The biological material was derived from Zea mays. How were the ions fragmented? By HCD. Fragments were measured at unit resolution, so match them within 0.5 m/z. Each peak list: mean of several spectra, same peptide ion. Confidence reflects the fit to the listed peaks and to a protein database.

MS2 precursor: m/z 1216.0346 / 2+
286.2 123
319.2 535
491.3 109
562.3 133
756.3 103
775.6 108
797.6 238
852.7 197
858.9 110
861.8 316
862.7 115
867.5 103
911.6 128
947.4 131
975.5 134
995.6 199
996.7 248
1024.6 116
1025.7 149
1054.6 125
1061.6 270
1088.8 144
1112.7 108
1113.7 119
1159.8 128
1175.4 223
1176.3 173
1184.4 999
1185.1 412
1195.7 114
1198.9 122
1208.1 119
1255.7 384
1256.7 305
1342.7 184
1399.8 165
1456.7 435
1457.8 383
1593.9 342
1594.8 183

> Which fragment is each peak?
{"319.2": "y3", "491.3": "y5", "562.3": "y6", "867.5": "y9", "995.6": "y11", "1255.7": "y13", "1342.7": "y14", "1399.8": "y15", "1456.7": "y16", "1593.9": "y17", "797.6": "y17²⁺", "1159.8": "y23²⁺", "975.5": "b8", "861.8": "b17²⁺", "947.4": "a8", "1061.6": "a10", "1256.7": "y13 13C", "1457.8": "y16 13C", "1594.8": "y17 13C"}

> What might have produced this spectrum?
IFDM(+15.99)ESVHGGSPYGAGTFAGDGSR (near certain)

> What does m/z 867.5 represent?
m/z: 867.5 | Ion: y9 | Description: the last 9 residues (GTFAGDGSR), charge 1+